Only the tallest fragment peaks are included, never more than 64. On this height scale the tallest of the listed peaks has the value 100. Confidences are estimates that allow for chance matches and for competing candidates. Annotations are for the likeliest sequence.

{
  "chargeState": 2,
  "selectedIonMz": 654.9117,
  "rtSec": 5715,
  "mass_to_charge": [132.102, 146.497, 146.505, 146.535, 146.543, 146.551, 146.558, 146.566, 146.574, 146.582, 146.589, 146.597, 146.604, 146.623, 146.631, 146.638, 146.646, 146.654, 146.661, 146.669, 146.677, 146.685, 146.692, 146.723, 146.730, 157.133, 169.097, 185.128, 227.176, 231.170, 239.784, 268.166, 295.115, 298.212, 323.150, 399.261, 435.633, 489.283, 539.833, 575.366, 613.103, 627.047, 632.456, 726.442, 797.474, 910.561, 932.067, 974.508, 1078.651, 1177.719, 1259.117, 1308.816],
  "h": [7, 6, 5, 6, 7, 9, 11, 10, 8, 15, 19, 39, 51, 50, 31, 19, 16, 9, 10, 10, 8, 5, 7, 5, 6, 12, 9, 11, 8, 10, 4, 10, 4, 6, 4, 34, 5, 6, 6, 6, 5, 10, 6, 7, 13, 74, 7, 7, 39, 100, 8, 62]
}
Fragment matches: y1 = 132.102; a2 = 157.133; b2 = 185.128; y2 = 231.170; int(PAV) = 268.166; b3 = 298.212; y4 = 399.261; b10^2 = 539.833; b7 = 797.474; b8 = 910.561; b10 = 1078.651; b11 = 1177.719; prec = 1308.816
Sequence: ALLEEKLLPAVL (0.99)
Theoretical neutral mass: 1307.8064 Da | Cleavages seen: 6 of 11 | Protein: Metaxin-3 (MTX3, Q5HYI7) | Position in protein: 97-108 | Measured neutral mass: 1307.809 Da | Residues whose order the peaks leave open: A1-L2, E4-L7, P9-A10

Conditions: Biological source: Homo sapiens. The sample: run type: fraction series; strain: SK-N-MC expressing HLA-A*02:01; material: cells; health: Ewing sarcoma; treatment: untreated; extract: HLA class I peptides (bb7.2 immunoprecipitation); fraction: 1. These peptides were analyzed without prior protease digestion. For these measurements the instrument was Orbitrap Fusion.